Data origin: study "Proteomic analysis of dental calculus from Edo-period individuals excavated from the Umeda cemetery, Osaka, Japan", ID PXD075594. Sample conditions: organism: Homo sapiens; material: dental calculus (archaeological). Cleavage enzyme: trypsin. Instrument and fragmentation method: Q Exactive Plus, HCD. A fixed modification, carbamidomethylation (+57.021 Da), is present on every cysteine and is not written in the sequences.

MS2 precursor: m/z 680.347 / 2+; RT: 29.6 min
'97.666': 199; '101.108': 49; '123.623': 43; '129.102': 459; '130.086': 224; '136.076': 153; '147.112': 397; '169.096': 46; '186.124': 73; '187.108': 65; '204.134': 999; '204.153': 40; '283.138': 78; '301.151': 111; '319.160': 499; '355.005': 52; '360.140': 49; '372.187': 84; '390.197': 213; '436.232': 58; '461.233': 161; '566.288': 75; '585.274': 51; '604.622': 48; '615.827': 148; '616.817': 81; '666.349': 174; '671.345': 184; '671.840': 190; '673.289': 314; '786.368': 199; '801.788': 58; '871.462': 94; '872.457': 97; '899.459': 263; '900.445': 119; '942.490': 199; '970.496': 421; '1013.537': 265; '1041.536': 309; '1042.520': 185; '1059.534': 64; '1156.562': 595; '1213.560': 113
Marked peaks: imm K 101.108 | y1-H2O+ 129.102 | y1-NH3+ 130.086 | y1+ 147.112 | y2-H2O+ 186.124 | y2-NH3+ 187.108 | y2+ 204.134 | y3-H2O+ 301.151 | y3+ 319.160 | y4-H2O+ 372.187 | y4+ 390.197 | y9-H2O++ 436.232 | y5+ 461.233 | precursor-H2O++ 671.345 | precursor-NH3++ 671.840 | b6+ 673.289 | b7+ 786.368 | y9-H2O+ 871.462 | b8+ 899.459 | b9+ 970.496 | a10+ 1013.537 | b10+ 1041.536 | b11+ 1156.562 | b12+ 1213.560
Candidate: GQERSDLLAAN(deam)GK (0.99)
Calculated monoisotopic mass: 1358.6790 Da
Residues the ladder does not order: G1-D6